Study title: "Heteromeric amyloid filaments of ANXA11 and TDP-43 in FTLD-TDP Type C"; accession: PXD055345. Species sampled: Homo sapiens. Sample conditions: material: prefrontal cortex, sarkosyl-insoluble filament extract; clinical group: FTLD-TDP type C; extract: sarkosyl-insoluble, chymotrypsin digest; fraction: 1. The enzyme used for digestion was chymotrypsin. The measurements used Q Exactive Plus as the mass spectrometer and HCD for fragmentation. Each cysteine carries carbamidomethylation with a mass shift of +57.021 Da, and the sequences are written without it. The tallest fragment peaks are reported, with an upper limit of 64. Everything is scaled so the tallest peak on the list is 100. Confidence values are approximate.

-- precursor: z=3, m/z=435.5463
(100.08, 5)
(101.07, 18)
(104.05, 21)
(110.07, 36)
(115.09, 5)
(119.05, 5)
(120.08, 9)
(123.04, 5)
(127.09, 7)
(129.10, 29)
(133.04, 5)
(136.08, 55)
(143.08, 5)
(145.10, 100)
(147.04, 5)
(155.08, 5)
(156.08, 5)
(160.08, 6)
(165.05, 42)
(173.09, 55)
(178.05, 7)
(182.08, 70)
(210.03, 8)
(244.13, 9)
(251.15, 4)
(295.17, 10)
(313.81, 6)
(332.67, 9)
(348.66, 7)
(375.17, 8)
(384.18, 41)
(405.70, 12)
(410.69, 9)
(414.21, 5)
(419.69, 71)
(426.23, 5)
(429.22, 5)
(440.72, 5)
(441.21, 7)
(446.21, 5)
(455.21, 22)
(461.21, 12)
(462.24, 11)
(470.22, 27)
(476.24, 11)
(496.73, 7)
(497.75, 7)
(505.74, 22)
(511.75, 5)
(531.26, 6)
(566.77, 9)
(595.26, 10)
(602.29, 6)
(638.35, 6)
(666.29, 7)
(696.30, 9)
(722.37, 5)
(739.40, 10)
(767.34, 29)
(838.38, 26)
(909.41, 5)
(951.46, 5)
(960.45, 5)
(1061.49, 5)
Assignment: TAATGERHDALY
Conf.: high
Lower-ranked matches: none
Calculated mass: 1303.6157 Da
Precursor error: +1.1 ppm
Bonds covered: 7 of 11
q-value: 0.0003
Protein match: Disco-interacting protein 2 homolog B (DIP2B, Q9P265)
Residues: 1447-1458
Species: Homo sapiens
Precursor neutral mass: 1303.617 Da
Stretches of unproven order: G5-D9
Interpreted peaks: 145.10 [a2+], 182.08 [y1+], 173.09 [b2+], 136.08 [imm. Y], 110.07 [imm. H], 470.22 [b9++], 505.74 [b10++], 461.21 [b9-H2O++], 295.17 [y2+], 566.77 [y10++], 244.13 [b3+], 496.73 [b10-H2O++], 531.26 [y9++], 602.29 [y11++], 960.45 [y8+], 115.09 [int(AA-CO)], 143.08 [int(AA)], 155.08 [b2-H2O+]